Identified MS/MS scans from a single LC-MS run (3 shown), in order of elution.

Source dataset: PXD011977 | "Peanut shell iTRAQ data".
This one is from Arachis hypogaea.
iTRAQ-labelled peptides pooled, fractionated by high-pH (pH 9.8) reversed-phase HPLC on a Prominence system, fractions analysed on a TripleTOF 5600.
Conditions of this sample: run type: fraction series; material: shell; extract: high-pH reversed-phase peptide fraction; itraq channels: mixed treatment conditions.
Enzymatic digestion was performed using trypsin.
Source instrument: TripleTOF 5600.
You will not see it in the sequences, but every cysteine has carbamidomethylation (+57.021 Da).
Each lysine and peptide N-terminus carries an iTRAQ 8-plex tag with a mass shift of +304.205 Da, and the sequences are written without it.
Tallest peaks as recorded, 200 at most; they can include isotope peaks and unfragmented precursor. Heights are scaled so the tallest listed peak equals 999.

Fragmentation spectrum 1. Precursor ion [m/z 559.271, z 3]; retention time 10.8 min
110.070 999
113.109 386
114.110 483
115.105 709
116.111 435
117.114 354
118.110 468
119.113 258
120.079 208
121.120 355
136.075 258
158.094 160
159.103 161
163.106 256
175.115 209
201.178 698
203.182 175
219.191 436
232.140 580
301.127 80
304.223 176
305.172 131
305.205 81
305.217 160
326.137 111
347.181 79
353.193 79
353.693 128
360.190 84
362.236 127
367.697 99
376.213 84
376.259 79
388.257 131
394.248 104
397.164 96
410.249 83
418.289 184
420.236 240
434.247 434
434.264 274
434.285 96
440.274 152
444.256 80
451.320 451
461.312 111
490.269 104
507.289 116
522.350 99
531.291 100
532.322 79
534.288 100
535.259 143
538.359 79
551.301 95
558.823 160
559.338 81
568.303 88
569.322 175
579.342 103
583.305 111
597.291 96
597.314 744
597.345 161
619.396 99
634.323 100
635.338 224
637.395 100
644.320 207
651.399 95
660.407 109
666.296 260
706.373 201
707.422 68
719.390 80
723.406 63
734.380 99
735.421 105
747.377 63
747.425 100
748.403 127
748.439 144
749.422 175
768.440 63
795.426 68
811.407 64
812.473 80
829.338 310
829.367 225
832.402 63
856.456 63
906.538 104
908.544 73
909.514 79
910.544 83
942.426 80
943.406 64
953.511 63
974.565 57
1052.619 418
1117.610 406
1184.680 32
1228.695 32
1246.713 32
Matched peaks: 175.115 = y1+, 232.140 = y2+, 666.296 = y6+, 829.338 = y7+, 942.426 = y8+, 434.247 = b1+, 597.314 = b2+, 734.380 = b3+, 367.697 = b3++, 158.094 = y1-NH3+, 569.322 = a2+, 706.373 = a3+, 110.070 = Imm-H, 136.075 = Imm-Y, 113.109 = reporter, 114.110 = reporter, 115.105 = reporter, 116.111 = reporter, 117.114 = reporter, 118.110 = reporter, 119.113 = reporter, 121.120 = reporter
Sequence: EYHIYMTSDGR (99%)
Explained intensity: 42% | Backbone bonds with an ion: 7 of 10 | Order taken from the database: M6-D9

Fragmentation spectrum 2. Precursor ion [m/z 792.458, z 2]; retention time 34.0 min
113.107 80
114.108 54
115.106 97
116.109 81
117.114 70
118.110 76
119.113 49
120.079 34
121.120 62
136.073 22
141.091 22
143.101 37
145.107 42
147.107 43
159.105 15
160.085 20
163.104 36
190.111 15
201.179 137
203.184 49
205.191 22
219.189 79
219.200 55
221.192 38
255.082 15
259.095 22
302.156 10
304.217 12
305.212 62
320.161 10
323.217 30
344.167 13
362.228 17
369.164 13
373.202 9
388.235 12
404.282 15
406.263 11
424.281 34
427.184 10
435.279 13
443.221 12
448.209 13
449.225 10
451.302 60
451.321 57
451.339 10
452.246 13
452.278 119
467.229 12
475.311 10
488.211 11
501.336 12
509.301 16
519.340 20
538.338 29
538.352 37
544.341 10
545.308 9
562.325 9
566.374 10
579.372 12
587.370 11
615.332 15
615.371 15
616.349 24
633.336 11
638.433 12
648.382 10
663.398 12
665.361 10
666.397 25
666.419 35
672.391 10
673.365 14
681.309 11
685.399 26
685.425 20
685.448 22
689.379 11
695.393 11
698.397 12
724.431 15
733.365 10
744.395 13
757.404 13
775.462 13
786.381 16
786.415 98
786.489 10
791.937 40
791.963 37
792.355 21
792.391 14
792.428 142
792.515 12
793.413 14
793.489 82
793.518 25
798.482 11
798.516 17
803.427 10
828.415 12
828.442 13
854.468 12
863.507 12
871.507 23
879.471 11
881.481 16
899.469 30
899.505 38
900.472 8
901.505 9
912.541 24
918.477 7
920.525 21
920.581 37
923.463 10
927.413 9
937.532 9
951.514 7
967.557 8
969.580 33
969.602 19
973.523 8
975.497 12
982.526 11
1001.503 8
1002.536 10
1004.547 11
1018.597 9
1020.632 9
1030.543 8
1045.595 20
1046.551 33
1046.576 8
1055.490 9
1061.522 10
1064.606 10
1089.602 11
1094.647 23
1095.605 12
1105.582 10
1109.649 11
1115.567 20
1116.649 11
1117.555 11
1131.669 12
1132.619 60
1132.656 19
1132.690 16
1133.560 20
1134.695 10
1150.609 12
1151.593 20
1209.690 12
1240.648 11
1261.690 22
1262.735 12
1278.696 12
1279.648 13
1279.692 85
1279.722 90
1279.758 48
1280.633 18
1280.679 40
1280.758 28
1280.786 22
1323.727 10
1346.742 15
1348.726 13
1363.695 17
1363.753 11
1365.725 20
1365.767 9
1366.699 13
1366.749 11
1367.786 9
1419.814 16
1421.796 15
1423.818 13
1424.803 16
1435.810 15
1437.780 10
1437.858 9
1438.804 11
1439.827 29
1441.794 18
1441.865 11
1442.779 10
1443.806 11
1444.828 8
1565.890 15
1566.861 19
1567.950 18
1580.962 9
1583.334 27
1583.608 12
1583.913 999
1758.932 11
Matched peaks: 451.321 = y1+, 538.352 = y2+, 685.425 = y3+, 798.516 = y4+, 912.541 = y5+, 969.580 = y6+, 1132.619 = y7+, 452.278 = b1+, 786.415 = b4+, 899.505 = b5+, 1046.551 = b6+, 881.481 = b5-H2O+, 1115.567 = b7-H2O+, 424.281 = a1+, 871.507 = a5+, 1583.913 = precursor+, 136.073 = Imm-Y, 305.212 = whole tag, 113.107 = reporter, 114.108 = reporter, 115.106 = reporter, 116.109 = reporter, 117.114 = reporter, 118.110 = reporter, 119.113 = reporter, 121.120 = reporter
Sequence: FYGNIFSK (99%)
Explained intensity: 40% | Backbone bonds with an ion: 7 of 7 | Source protein: peptidylprolyl isomerase (Ahy_A04g019835, A0A445DGU8) | Order taken from the database: none

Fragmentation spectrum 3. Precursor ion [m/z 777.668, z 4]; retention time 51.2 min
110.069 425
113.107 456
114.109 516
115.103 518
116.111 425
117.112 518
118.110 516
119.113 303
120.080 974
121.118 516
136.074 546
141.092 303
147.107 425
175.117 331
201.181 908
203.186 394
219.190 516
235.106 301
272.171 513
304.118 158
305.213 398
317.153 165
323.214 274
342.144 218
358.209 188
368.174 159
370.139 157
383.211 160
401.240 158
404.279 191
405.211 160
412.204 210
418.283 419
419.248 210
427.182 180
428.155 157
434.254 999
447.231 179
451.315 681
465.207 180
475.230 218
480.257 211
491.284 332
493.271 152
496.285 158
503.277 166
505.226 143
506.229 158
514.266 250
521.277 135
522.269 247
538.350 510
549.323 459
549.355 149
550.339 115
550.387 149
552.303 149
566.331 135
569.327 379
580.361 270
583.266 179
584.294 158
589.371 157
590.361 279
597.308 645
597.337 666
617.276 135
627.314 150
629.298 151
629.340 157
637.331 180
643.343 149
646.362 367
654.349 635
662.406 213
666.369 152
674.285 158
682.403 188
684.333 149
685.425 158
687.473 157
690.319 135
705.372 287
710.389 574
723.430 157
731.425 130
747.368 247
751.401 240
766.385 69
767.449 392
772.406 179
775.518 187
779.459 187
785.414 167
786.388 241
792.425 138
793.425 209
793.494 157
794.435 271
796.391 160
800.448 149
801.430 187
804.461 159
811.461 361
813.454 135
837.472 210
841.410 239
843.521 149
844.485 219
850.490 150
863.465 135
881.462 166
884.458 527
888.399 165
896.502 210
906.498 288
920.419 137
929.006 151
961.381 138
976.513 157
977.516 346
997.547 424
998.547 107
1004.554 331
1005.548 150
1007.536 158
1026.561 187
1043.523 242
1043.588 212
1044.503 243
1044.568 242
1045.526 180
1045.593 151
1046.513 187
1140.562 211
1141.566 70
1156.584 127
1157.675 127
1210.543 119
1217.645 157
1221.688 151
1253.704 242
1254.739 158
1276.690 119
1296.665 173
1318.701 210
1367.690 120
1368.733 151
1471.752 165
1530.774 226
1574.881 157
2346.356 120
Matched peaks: 175.117 = y1+, 272.171 = y2+, 597.337 = y5+, 654.349 = y6+, 767.449 = y7+, 896.502 = y8+, 522.269 = y9++, 1253.704 = y11+, 434.254 = b1+, 597.308 = b2+, 710.389 = b3+, 811.461 = b4+, 976.513 = b15++, 383.211 = y3-H2O+, 637.331 = y6-NH3+, 997.547 = y18-H2O++, 1026.561 = y19-NH3++, 793.425 = b4-H2O+, 569.327 = a2+, 682.403 = a3+, 358.209 = internal PIF, 110.069 = Imm-H, 136.074 = Imm-Y, 305.213 = whole tag, 113.107 = reporter, 114.109 = reporter, 115.103 = reporter, 116.111 = reporter, 117.112 = reporter, 118.110 = reporter, 119.113 = reporter, 121.118 = reporter
Sequence: EYLTPMGPTPLHVNPIFEIGPVEPR (90%)
Explained intensity: 34% | Backbone bonds with an ion: 13 of 24 | Order taken from the database: P5-N14, P21-E23